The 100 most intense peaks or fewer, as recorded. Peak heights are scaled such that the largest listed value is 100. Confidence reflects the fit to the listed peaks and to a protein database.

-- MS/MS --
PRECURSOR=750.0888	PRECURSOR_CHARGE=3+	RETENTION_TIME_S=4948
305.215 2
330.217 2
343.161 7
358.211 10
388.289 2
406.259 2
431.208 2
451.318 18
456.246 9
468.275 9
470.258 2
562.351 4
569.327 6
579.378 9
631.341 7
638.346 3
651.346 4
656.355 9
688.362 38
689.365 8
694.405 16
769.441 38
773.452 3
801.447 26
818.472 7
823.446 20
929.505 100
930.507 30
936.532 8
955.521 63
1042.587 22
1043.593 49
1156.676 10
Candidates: {"(+304.21)-TYSLWPFLLEDQK(+304.21)": 0.99}
Monoisotopic mass: 2247.2437 Da
Precursor error: +0.4 ppm
Explained intensity: 38%
Bond coverage: 10 of 12
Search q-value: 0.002
Protein: Phosphatidylinositol-3,5-bisphosphate 3-phosphatase MTMR6 (MTMR6, Q9Y217)
Observed mass: 2247.245 Da
Residues the ladder does not order: P6-L8
Annotated peaks: 305.22 (tag ion), 358.21 (int(PFL)), 406.26 (b1), 431.21 (int(WPF)), 451.32 (y1), 562.35 (y2-NH3), 569.33 (b2), 579.38 (y2), 638.35 (b3-H2O), 656.36 (b3), 694.41 (y3), 769.44 (b4), 823.45 (y4), 936.53 (y5), 955.52 (b5)

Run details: Source species: Homo sapiens. Urea lysis, reduction/alkylation, Lys-C digestion, TMTpro 16-plex labelling, pooling, high-pH reversed-phase fractionation into 24 concatenated fractions; nanoLC C18 120-min gradient, Q Exactive HF-X, top-20 DDA. Sample conditions: run type: fraction series; extract: whole proteome (no phospho-enrichment); tmt channels: vehicle (DMSO) or ALK inhibitor (AL1), monoculture or coculture with fibroblasts, 4 replicates each; fraction: 02.